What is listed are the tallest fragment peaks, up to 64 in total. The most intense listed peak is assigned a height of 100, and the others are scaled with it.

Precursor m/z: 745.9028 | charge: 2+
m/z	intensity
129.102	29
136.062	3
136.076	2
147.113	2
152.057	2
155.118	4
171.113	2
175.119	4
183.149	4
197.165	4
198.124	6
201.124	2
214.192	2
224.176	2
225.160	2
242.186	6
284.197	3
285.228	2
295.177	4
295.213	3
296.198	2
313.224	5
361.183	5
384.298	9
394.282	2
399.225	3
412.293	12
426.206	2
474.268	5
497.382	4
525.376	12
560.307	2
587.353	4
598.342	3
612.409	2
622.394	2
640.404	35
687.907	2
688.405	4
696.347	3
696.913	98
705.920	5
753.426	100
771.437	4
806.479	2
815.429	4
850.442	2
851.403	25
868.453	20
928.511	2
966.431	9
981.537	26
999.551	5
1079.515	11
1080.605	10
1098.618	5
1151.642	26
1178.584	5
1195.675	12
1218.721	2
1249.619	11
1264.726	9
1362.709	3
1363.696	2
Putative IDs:
#1 KLAVLDPS[+79.9663]ILGER	very strong
Mods: phosphorylation on S8
Precursor error: +0.3 ppm
Matched intensity: 81%
Backbone bonds with an ion: 10 of 12
Interpreted peaks:
- 753.426: y7-H3PO4
- 696.913: precursor-H3PO4++
- 640.404: b6
- 981.537: y9-H3PO4
- 1151.642: y11-H3PO4
- 851.403: y7
- 868.453: y8-H3PO4
- 412.293: b4
- 525.376: b5
- 1079.515: y9
- 1249.619: y11
- 1080.605: y10-H3PO4
- 1264.726: y12-H3PO4
- 384.298: a4
- 966.431: y8
- 242.186: b2
- 313.224: b3
- 1178.584: y10
- 474.268: y4
- 361.183: y3
- 587.353: y5
- 175.119: y1
- 497.382: a5
- 284.197: internal LAV
- 295.213: b3-H2O
- 1362.709: y12
- 399.225: internal AVLD
- 224.176: b2-H2O
- 171.113: internal AV
- 612.409: a6
- 296.198: b3-NH3
- 394.282: b4-H2O
- 1218.721: b12-H3PO4
- 622.394: b6-H2O
- 285.228: a3
- 426.206: y7++
- 1363.696: y12 M+1
- 806.479: b8-H3PO4
- 214.192: a2
- 225.160: b2-NH3

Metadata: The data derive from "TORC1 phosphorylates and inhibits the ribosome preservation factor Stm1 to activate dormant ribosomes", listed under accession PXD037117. Species listed for the study: Saccharomyces cerevisiae and Homo sapiens. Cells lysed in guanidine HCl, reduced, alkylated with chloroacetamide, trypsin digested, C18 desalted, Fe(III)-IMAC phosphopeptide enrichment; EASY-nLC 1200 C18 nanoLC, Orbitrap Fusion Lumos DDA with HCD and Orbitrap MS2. The sample: extract: phosphopeptides (Fe(III)-IMAC enrichment). Acquisition instrument: Orbitrap Fusion Lumos.